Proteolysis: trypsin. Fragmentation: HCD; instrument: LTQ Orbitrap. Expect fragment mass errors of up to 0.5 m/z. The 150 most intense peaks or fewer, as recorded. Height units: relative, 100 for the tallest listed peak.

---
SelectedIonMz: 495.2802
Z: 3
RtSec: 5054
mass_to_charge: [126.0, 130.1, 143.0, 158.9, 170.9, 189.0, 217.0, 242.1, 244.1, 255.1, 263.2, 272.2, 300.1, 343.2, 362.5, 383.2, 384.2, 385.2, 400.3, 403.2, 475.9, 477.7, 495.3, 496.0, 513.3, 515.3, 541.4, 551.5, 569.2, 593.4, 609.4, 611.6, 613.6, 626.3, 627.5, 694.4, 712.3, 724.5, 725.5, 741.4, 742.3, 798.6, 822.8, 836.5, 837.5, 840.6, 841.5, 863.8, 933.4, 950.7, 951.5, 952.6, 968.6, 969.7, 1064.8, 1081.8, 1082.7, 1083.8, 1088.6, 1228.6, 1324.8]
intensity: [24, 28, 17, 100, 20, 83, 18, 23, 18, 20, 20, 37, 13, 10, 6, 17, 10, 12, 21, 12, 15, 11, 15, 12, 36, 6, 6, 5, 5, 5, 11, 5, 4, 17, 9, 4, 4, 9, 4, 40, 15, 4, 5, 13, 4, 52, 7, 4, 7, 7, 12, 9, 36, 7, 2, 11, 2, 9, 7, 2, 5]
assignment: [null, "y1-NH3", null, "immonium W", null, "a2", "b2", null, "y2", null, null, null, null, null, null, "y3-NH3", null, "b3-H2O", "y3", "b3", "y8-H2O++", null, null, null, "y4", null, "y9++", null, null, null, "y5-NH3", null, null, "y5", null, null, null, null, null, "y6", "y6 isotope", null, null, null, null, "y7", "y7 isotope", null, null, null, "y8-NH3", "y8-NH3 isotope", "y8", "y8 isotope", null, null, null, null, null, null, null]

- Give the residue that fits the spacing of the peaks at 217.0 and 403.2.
  The spacing comes out at 186.2. That corresponds to tryptophan (W), residue mass 186.1.

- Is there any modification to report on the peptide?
  No, there is none to report.

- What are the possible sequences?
  SEWLQVDLLRPK
Assignment confidence: almost certain
Alternatives: none

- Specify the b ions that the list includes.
  b2 and b3.

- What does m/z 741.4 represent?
  You are looking at y6 at m/z 741.4, which corresponds to the last 6 residues (DLLRPK), charge 1+.

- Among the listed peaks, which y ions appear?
  y2, y3, y4, y5, y6, y7, y8 and y9.

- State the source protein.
  Milk fat globule EGF and factor V/VIII domain-containing b (mfge8b, A0A2R8QFX4), residues 376 to 387.